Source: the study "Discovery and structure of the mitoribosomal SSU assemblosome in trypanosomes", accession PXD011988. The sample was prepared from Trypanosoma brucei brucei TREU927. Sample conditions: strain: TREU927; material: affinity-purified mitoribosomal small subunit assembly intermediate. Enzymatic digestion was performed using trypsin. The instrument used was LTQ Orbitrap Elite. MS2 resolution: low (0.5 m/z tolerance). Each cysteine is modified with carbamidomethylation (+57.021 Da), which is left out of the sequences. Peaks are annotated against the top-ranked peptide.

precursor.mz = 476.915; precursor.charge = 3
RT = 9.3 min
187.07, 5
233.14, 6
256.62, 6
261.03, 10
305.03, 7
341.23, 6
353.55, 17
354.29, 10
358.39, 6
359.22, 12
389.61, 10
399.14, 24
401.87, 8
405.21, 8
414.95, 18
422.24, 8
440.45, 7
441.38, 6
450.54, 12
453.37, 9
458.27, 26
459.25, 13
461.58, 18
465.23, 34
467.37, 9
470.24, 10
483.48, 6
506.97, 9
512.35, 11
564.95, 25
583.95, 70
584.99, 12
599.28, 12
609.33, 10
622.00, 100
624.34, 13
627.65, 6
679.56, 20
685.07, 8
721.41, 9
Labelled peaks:
mz,ion
399.14,y3
512.35,y4
256.62,y4^2
599.28,y5
405.21,y7^2
483.48,y8^2
564.95,y9^2
622.00,y10^2
679.56,y11^2
453.37,y11^3
187.07,b2
359.22,b6^2
627.65,b11^2
506.97,b9-H2O^2
What it could be: {"ADNYRPLSISHR": 0.99}
Modified residues: none | Molecular formula: C61H97N21O19 | Explained intensity: 41% | Bond coverage: 10 of 11 | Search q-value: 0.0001 | From protein: Uncharacterized protein (30M24.380, Q586P5) | Precursor neutral mass: 1427.723 Da | Stretches of unproven order: S10-H11